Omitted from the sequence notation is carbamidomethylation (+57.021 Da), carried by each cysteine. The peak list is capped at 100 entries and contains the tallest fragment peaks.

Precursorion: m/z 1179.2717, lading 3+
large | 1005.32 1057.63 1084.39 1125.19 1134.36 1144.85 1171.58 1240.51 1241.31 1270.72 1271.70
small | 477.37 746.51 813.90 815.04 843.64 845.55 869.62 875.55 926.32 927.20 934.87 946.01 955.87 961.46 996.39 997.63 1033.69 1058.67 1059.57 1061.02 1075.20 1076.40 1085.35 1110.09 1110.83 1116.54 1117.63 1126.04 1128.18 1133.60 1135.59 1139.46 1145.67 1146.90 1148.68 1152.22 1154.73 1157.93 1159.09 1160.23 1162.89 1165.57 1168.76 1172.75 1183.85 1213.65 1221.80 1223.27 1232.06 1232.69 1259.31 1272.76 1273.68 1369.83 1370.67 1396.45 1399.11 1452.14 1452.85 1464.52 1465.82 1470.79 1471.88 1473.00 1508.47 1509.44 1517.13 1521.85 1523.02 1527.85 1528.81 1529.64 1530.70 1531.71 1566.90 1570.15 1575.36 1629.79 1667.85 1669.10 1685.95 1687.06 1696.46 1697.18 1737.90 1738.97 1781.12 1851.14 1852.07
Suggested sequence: LHLIPSGIFNEGGECLIGTGTVVNPDVLEDEIK (prob. 99%)
Molecular formula: C156H251N39O52S; Calculated monoisotopic mass: 3534.7916 Da; Error: +0.5 ppm; Bond coverage: 14 of 32; Protein match: Adenylosuccinate synthetase (purA, A0AAC9QTB4); Species: Eubacterium limosum; Observed mass: 3534.793 Da; Order not fixed by the main ion series: L1-I4, P5-E11, G12-L16, P25-D26, L28-E29, D30-K33
Labelled peaks:
mz,ion
477.37,b(4)
746.51,y(6)
815.04,y(15)^2+
843.64,y(16)^2+
845.55,y(7)
869.62,b(16)^2+
926.32,b(17)^2+
1005.32,b(19)^2+
1033.69,b(20)^2+
1057.63,y(9)
1058.67,y(9) isotope
1075.20,b(21)-18^2+
1084.39,b(21)^2+
1133.60,b(22)^2+
1171.58,y(10)
1172.75,y(10) isotope
1221.80,b(11)
1240.51,b(24)^2+
1270.72,y(11)
1271.70,y(11) isotope
1369.83,y(12)
1370.67,y(12) isotope
1470.79,y(13)
1471.88,y(13) isotope
1473.00,y(28)-18^2+
1517.13,b(29)^2+
1527.85,y(14)
1528.81,y(14) isotope
1530.70,y(29)^2+
1685.95,y(16)
1687.06,y(16) isotope
1737.90,b(16)
1738.97,b(16) isotope
1851.14,b(17)
1852.07,b(17) isotope

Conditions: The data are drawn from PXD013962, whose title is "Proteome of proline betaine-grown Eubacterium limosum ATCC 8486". Source species: Eubacterium limosum. Anaerobic cultures harvested at OD600 0.45; cryogrinding, RIPA and urea/thiourea lysis, TCA precipitation, trypsin digestion; 2D LC (high-pH C18, 8 fractions, then low-pH C18) on Orbitrap Fusion with CID/ETD ion-trap MS2. The peptides come from proteins digested with trypsin. Acquisition was done on Orbitrap Fusion. Expect fragment mass errors of up to 0.5 m/z.